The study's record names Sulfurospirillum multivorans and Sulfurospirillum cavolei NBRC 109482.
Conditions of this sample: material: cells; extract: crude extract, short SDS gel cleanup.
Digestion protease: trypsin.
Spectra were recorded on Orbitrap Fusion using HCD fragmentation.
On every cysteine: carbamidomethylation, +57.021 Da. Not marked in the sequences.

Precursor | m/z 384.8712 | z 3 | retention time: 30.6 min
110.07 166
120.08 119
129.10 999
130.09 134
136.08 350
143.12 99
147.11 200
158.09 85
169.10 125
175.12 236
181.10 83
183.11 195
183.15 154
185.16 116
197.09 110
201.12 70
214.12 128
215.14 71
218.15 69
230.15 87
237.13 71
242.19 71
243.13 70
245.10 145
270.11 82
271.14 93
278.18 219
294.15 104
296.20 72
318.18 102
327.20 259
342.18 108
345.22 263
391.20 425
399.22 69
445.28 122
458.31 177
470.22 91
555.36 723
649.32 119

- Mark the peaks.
  129.10 is y1-H2O, 130.09 is y1-NH3, 136.08 is immonium Y, 147.11 is y1, 230.15 is y2-CH4SO, 242.19 is b2, 294.15 is y2, 327.20 is y3-CH4SO, 391.20 is y3

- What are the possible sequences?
  IKLEYDPM[Oxidation]K (99%)

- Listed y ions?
  y1, y2 and y3.